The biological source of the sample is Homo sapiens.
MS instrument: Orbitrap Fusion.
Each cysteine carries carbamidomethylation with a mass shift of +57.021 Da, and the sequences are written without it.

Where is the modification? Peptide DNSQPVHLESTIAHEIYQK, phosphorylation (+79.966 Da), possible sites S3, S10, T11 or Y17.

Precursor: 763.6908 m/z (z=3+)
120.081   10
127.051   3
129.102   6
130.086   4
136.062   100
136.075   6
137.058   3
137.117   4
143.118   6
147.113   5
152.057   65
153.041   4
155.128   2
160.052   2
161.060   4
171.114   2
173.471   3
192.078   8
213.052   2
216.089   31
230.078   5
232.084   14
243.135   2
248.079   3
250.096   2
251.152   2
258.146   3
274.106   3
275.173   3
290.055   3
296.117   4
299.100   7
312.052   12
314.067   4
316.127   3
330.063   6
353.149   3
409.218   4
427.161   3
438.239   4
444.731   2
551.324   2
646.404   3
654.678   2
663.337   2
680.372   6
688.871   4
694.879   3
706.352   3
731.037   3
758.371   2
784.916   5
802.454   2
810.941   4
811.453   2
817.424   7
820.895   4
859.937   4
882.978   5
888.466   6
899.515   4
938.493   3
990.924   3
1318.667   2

The site of modification is S3; the peptide is DNS(ph)QPVHLESTIAHEIYQK. Ion(s) y13++ at 784.916, y15++ at 882.978 and y11+ at 1318.667: match for S3, no match for S10. Checked against y13++ at 784.916, y15++ at 882.978 and y11+ at 1318.667: S3 fits, no fit for T11. A modification at S3 accounts for y5+ at 680.372, y6+ at 817.424 and y7+ at 888.466, whereas one at Y17 does not.

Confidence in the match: firm
Interpreted peaks: y6+ = 817.424; b3-H3PO4+ = 299.100; imm Y = 136.075; y7+ = 888.466; y1-H2O+ = 129.102; y5+ = 680.372; y13++ = 784.916; y1+ = 147.113; y15++ = 882.978; b2+ = 230.078; y6++ = 409.218; y1-NH3+ = 130.086; y3+ = 438.239; b15-H3PO4++ = 820.895; y2-NH3+ = 258.146; precursor-H3PO4+++ = 731.037; b4-H3PO4+ = 427.161; y2+ = 275.173; y16-NH3++ = 938.493; y5-NH3+ = 663.337; b2-NH3+ = 213.052; y4+ = 551.324; y11+ = 1318.667; y7++ = 444.731